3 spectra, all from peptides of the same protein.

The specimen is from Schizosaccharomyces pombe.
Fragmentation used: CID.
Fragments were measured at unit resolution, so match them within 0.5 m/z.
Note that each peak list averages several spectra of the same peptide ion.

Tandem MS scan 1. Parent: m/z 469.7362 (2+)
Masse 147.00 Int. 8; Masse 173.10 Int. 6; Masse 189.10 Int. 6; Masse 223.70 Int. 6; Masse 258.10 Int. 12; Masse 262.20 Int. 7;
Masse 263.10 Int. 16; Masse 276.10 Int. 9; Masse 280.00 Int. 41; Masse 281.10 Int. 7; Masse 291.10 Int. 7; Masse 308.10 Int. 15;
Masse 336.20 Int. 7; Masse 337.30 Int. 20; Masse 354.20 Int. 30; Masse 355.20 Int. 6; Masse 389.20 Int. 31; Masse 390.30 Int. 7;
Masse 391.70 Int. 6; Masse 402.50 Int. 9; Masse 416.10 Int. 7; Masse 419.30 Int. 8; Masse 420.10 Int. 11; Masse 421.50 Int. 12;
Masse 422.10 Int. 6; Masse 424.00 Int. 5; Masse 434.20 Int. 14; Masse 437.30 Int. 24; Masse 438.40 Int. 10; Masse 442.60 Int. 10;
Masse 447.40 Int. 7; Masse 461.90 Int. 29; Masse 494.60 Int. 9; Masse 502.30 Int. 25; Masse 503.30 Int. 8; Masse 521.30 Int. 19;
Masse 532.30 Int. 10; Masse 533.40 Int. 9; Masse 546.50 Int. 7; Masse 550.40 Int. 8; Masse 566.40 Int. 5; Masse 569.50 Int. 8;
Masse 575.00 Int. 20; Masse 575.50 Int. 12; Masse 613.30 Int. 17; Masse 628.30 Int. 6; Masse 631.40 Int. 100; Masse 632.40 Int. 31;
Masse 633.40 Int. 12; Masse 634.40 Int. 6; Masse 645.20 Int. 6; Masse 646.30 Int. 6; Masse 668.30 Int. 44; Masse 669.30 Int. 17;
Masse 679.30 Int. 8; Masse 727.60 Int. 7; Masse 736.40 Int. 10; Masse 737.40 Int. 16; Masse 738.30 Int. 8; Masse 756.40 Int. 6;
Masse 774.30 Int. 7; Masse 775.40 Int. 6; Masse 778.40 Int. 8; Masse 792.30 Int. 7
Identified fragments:
- y1+ +K, 147.00
- y2+ +E, 276.10
- y3+ +L, 389.20
- y4+ +I, 502.30
- y5+ +E, 631.40
- y6+ +F, 778.40
- b2+ +C[+57.0215]F, 308.10
- b6+, 792.30
- y2-H2O+, 258.10
- b4-H2O+, 532.30
- b6-H2O+, 774.30
- a2+, 280.00
- y3+ isotope, 390.30
- y4+ isotope, 503.30
- y5+ isotope, 632.40
Peptide: C[+57.0215]FEILEK - 0.99

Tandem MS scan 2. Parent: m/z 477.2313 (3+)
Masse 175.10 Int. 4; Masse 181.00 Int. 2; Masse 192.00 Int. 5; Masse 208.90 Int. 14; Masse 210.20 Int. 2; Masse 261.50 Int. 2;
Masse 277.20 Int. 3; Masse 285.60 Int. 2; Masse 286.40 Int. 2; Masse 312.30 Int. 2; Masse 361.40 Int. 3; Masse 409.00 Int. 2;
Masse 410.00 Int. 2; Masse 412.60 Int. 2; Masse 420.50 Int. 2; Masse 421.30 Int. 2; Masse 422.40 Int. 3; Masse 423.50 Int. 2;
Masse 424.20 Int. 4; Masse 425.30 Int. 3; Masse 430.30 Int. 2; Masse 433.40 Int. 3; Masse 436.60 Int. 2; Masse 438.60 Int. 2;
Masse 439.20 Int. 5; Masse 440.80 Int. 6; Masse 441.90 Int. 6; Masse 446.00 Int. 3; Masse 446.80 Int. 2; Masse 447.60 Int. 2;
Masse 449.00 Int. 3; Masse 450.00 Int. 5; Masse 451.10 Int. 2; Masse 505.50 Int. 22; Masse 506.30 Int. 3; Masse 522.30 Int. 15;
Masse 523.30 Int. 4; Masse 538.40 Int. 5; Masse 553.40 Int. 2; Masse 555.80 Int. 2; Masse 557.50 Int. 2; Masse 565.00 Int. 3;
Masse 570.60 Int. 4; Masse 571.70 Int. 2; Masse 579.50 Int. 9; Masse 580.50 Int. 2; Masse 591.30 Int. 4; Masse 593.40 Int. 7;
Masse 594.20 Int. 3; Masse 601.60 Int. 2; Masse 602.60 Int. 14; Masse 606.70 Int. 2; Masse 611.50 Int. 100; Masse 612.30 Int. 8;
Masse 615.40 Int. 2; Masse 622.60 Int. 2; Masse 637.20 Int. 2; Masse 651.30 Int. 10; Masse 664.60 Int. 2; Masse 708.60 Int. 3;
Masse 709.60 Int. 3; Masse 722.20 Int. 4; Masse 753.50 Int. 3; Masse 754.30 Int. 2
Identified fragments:
- y1+ +R, 175.10
- y4+ +PLH, 522.30
- y8++, 505.50
- y10++ +PD, 611.50
- b2+ +AH, 208.90
- b4+ +PD, 421.30
- b7+ +GPM[+15.9949], 722.20
- y10-H2O++ or y10-NH3++, 602.60
- y4+ isotope, 523.30
Peptide: AHPDGPM[+15.9949]WPLHR - 0.99

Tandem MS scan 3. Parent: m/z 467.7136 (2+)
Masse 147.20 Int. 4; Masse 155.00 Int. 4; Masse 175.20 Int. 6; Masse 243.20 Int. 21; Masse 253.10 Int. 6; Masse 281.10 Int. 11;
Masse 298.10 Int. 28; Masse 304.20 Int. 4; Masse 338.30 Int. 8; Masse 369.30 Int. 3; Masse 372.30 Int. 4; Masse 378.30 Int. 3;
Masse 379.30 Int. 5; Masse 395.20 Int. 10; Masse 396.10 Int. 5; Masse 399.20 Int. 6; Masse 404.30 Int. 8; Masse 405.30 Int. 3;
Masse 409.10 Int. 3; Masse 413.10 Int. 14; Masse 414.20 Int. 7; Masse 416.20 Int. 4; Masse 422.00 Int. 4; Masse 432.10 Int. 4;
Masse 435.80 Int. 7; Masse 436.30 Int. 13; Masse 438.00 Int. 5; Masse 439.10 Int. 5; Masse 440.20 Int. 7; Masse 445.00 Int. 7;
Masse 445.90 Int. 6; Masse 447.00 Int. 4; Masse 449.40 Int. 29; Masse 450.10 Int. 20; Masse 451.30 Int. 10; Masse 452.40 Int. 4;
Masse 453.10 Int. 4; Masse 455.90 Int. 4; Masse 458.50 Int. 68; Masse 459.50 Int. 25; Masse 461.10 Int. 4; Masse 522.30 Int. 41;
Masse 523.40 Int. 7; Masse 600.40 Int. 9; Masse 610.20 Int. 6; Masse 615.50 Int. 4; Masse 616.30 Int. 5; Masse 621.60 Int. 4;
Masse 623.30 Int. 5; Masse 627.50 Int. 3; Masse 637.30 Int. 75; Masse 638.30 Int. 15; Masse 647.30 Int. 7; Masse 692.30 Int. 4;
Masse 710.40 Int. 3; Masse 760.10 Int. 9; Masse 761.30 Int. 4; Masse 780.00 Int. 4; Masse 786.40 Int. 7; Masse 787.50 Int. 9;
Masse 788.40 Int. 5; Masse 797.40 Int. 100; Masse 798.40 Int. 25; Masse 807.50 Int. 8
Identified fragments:
- y1+ +R, 175.20
- y3+ +YL, 451.30
- y4+ +A, 522.30
- y5+ +D, 637.30
- y6+ +C[+57.0215], 797.40
- b2+ +HC[+57.0215], 298.10
- b3+ +D, 413.10
- b5+ +AY, 647.30
- b2-NH3+, 281.10
- b3-H2O+, 395.20
- precursor-H2O++, 458.50
- y3+ isotope, 452.40
- y4+ isotope, 523.40
- y5+ isotope, 638.30
- y6+ isotope, 798.40
Peptide: HC[+57.0215]DAYLR - 0.99

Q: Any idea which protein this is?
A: Inclusion body clearance protein IML2 (SPBC83.16c, O94699).

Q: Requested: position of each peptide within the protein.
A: CFEILEK (259-265), AHPDGPMWPLHR (269-280), HCDAYLR (523-529).

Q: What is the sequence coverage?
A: 5% of the sequence (26 out of 563 residues).